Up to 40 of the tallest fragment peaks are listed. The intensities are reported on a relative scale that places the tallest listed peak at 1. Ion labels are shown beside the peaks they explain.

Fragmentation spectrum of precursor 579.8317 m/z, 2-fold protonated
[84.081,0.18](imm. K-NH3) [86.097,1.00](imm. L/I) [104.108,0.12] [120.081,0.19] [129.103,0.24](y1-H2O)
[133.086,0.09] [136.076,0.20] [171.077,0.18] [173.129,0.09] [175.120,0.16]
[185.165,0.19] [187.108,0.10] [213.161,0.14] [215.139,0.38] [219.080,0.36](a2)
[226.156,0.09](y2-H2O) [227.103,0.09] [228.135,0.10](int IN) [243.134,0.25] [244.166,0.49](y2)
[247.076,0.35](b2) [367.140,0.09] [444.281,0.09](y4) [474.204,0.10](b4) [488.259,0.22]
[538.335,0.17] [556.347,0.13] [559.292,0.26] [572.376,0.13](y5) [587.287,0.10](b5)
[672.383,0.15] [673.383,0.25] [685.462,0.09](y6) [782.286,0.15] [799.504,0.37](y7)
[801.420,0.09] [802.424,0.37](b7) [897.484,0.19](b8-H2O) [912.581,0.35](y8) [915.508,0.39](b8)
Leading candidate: DMINIKSIPK
Confidence: 99%
Mods: none
Molecular formula: C51H91N13O15S
Theoretical neutral mass: 1157.6478 Da
Explained intensity: 57%
From protein: NADH dehydrogenase [ubiquinone] 1 alpha subcomplex assembly factor 4 (NDUFAF4, Q9P032)
Precursor neutral mass: 1157.649 Da
Probable second peptide in the scan: EILELAGNAAR (2+, m/z 578.82): y1 = 175.120, b2 = 243.134, y5 = 488.259, y6 = 559.292, y7 = 672.383, y8 = 801.420

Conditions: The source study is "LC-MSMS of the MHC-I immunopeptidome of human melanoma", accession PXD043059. Source organism: Homo sapiens. Conditions of this sample: extract: MHC class I immunoprecipitated peptides. Digestion enzyme: none used. Instrument: orbitrap.